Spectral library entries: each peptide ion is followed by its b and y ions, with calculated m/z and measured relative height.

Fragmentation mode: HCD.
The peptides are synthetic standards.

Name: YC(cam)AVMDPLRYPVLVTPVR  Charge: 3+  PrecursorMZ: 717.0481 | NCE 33
175.119 12 y1
324.101 17 b2
395.138 12 b3
472.288 3 y4
571.356 4 y5
684.440 5 y6
705.435 100 y12++
762.948 8 y13++
828.469 34 y14++
878.003 26 y15++
880.561 6 y8
913.521 86 y16++
993.537 21 y17++
1043.625 4 y9

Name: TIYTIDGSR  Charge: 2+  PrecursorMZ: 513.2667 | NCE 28
175.119 1 y1
215.139 28 b2
262.151 1 y2
274.145 1 y5++
319.172 11 y3
324.669 1 y6++
378.202 3 b3
406.201 6 y7++
434.199 10 y4
462.743 1 y8++
479.250 2 b4
547.283 13 y5
648.331 25 y6
811.394 100 y7
924.479 1 y8

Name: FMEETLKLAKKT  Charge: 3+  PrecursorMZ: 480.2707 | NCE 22
248.160 5 y2
279.116 10 b2
516.327 31 y9++
580.848 100 y10++
646.368 46 y11++
660.373 7 b11++

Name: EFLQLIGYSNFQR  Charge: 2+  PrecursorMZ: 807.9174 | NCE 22
175.119 2 y1
277.118 9 b2
303.178 3 y2
390.202 7 b3
450.246 3 y3
518.261 11 b4
549.291 1 y9++
564.289 7 y4
613.320 18 y10++
631.345 28 b5
651.321 20 y5
669.862 9 y11++
743.396 1 y12++
744.429 25 b6
801.451 6 b7
814.384 17 y6
871.406 100 y7
964.514 5 b8
984.490 43 y8
1051.546 2 b9
1097.574 22 y9
1225.632 9 y10
1312.657 1 b11
1338.716 2 y11
1440.716 1 b12

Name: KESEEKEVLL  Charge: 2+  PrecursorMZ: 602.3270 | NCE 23
132.102 3 y1
245.186 22 y2
258.145 5 b2
344.254 3 y3
430.703 2 b7++
473.758 13 y8++
474.219 5 b4
480.238 18 b8++
536.780 100 b9++
538.280 2 y9++
601.392 4 y5
603.262 12 b5
730.435 3 y6
731.357 5 b6
859.477 2 y7
860.400 7 b7
946.509 32 y8
959.468 30 b8
1072.552 5 b9
1075.552 18 y9

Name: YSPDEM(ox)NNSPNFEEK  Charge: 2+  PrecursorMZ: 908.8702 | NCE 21
147.113 2 y1
251.103 2 b2
276.155 3 y2
405.198 3 y3
463.182 1 b4
552.266 1 y4
592.225 2 b5
666.309 1 y5
677.783 1 y11++
735.296 1 y12++
739.260 1 b6
763.362 7 y6
783.822 100 y13++
827.339 5 y14++
850.394 4 y7
853.303 1 b7
964.437 2 y8
967.346 1 b8
1054.378 2 b9
1078.480 2 y9
1225.515 2 y10
1265.474 1 b11
1354.558 1 y11
1412.542 1 b12
1469.585 1 y12
1541.585 1 b13
1566.638 1 y13
1653.670 1 y14
1670.628 1 b14

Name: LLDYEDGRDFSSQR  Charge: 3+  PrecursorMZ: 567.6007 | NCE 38
175.119 78 y1
227.175 16 b2
303.178 6 y2
342.202 6 b3
390.210 5 y3
448.223 8 y7++
476.733 100 y8++
477.242 67 y4
534.247 46 y9++
598.768 14 y10++
624.310 26 y5
680.300 75 y11++
737.813 77 y12++
739.337 20 y6
794.355 34 y13++

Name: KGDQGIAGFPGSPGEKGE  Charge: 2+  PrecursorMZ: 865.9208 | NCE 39
148.060 17 y1
186.124 19 b2
301.151 47 b3
333.177 90 y3
429.204 12 y9++
429.209 12 b4
462.219 14 y4
486.231 10 b5
519.241 12 y5
599.315 23 b6
616.294 100 y6
670.352 16 b7
703.326 13 y7
727.373 16 b8
857.400 55 y9
874.442 29 b9
1115.548 11 b12

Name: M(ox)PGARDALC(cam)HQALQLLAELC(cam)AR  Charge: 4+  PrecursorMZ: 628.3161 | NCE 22
175.119 3 y1
203.597 1 y3++
246.156 4 y2
260.139 4 y4++
324.660 5 y5++
360.179 15 y6++
406.187 25 y3
416.721 11 y7++
442.201 1 b12+++
473.263 4 y8++
479.896 1 b13+++
519.271 31 y4
522.582 55 b14+++
537.292 1 y9++
560.277 44 b15+++
561.620 1 y14+++
597.971 34 b16+++
621.650 23 b17+++
622.994 9 y16+++
629.353 78 y11++
648.313 46 y5
662.798 2 b12++
664.664 9 b18+++
702.359 3 b19+++
719.340 100 b13++
719.350 100 y6
783.369 59 b14++
832.435 19 y7
839.911 98 b15++
841.927 2 y14++
896.453 24 b16++
931.972 10 b17++
945.519 4 y8
996.493 10 b18++

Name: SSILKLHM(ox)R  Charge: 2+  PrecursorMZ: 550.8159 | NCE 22
175.119 73 y1
288.155 57 b3
322.154 24 y2
401.239 42 b4
407.242 62 y6++
459.213 48 y3
463.784 34 y7++
572.297 100 y4
642.419 27 b6
700.392 44 y5
779.477 16 b7
813.476 41 y6

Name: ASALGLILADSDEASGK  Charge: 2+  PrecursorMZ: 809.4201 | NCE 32
147.113 50 y1
204.134 16 y2
230.114 17 b3
291.166 19 y3
362.203 18 y4
400.219 23 b5
513.303 27 b6
626.387 21 b7
693.305 16 y7
808.332 29 y8
879.369 50 y9
992.453 100 y10
1105.537 47 y11
1275.643 32 y13

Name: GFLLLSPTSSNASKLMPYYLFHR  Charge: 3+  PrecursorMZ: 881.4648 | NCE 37
175.119 26 y1
205.097 48 b2
312.178 8 y2
318.181 98 b3
431.265 22 b4
459.246 14 y3
572.330 10 y4
684.368 3 y10++
735.394 10 y5
820.424 3 y13++
898.457 7 y6
907.456 4 y15++
995.510 100 y7
1006.507 25 y17++
1050.023 15 y18++
1106.565 5 y19++
1126.550 50 y8
1239.634 37 y9
1367.729 14 y10
1454.761 23 y11
1525.798 8 y12
1639.841 6 y13
1726.873 4 y14